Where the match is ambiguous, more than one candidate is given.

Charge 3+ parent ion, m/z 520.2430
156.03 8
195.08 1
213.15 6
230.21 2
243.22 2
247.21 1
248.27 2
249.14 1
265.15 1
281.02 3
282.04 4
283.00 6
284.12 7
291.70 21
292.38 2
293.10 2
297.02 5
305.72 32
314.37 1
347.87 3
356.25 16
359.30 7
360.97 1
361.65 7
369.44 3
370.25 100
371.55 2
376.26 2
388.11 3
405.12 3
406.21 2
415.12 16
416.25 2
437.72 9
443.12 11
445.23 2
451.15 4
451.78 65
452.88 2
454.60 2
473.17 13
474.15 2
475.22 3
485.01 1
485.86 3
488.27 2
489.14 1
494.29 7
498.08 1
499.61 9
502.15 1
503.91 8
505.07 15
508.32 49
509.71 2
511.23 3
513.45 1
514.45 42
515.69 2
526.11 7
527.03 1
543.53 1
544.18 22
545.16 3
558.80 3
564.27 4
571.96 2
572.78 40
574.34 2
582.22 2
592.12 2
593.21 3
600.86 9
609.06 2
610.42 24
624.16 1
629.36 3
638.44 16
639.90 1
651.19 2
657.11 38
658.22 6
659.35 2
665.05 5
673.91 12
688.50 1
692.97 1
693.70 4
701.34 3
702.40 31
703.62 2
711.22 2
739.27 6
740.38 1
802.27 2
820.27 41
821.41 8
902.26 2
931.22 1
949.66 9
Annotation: y1 at 156.03 | y2 at 213.15 | y3 at 284.12 | b3(2+) at 305.72 | b1 at 359.30 | b4(2+) at 370.25 | y4 at 415.12 | y4 iso1 at 416.25 | b5-NH3(2+) or b5-H2O(2+) at 443.12 | b5(2+) at 451.78 | b2 at 473.17 | b2 iso1 at 474.15 | y8(2+) at 475.22 | b6-H2O(2+) or b6-NH3(2+) at 499.61 | b6(2+) at 508.32 | prec-H2O(3+) at 514.45 | y5 at 544.18 | y5 iso1 at 545.16 | b7(2+) at 572.78 | a3 at 582.22 | b3-NH3 at 593.21 | y10(2+) at 600.86 | b3 at 610.42 | b8(2+) at 638.44 | y6 at 657.11 | y6 iso1 at 658.22 | b9(2+) at 673.91 | b10(2+) at 702.40 | b4 at 739.27 | b4 iso1 at 740.38 | y7 at 820.27 | y7 iso1 at 821.41
Sequence: [TMT6plex]-ENHEYLEMAGH [almost certain, 99%]
Chemical formula: C64[13C]4H100N17[15N]O22S; Calculated monoisotopic mass: 1557.7085 Da; Error: -0.8 ppm; Share of listed intensity explained: 74%; Backbone bonds with an ion: 10 of 10; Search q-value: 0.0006; Taxon: Paratrimastix pyriformis; Termini: one end was not made by the enzyme

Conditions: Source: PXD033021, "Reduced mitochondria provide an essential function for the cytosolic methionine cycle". The biological source of the sample is Paratrimastix pyriformis. Experimental condition: material: cells; tmt channels: differential centrifugation subcellular fractions (LOPIT). The digesting enzyme was trypsin. MS instrument: Orbitrap Fusion | fragmentation: CID. Fragment m/z values are accurate only to about 0.5.